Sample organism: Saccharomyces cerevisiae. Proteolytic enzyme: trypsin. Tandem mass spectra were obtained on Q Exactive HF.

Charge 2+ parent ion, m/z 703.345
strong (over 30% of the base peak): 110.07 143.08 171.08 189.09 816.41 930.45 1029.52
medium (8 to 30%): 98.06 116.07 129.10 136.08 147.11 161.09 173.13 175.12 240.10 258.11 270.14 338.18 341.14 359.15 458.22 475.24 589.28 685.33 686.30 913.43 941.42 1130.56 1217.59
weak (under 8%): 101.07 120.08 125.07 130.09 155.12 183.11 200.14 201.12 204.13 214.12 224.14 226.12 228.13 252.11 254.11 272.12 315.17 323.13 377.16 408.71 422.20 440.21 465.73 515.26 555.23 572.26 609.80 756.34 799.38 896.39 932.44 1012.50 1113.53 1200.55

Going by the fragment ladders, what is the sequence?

Converting the precursor at m/z 703.345 (2+) to neutral mass gives 1404.675 Da.

We read the y series from the C-terminus, starting from water plus a proton (19.018):
y1 175.12: +156.10 = R
y2 338.18: +163.06 = Y
y3 475.24: +137.06 = H
y4 589.28: +114.04 = N
y6 816.41: +227.13 = possibly A + R, or L/I + N, or Q + V
y7 930.45: +114.04 = N
y8 1029.52: +99.07 = V
y9 1130.56: +101.04 = T
y10 1217.59: +87.03 = S
How far from the last y ion to MH+? 188.09 = possibly S + T

b fragments, read from the N-terminus, starting with one proton (1.007):
b2 189.09: +188.08 = possibly S + T
b4 377.16: +188.07 = possibly G + M, or S + T

The steps fix (188.08 Da)STVN(227.13 Da)NHYR, where a mass stands for residues that they leave open.

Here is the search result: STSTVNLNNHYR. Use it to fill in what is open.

ST accounts for the 188.08 gap (calc. 188.080).
LN accounts for the 227.13 gap (calc. 227.127).
Calculated mass 1404.675 Da; observed 1404.675 Da.

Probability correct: 99%
Matched peaks: 110.07 [imm. H], 136.08 [imm. Y], 161.09 [a2], 171.08 [b2-H2O], 173.13 [internal-TV-CO], 175.12 [y1], 183.11 [internal-TV-H2O], 189.09 [b2], 200.14 [internal-NL-CO], 201.12 [internal-TV], 214.12 [internal-VN], 228.13 [internal-NL], 252.11 [internal-NH], 258.11 [b3-H2O], 315.17 [internal-TVN], 338.18 [y2], 359.15 [b4-H2O], 377.16 [b4], 408.71 [y6++], 458.22 [b5-H2O], 465.73 [y7++], 475.24 [y3], 515.26 [y8++], 589.28 [y4], 686.30 [y5-NH3], 799.38 [y6-NH3], 816.41 [y6], 913.43 [b9-H2O], 930.45 [y7], 1029.52 [y8], 1130.56 [y9], 1217.59 [y10]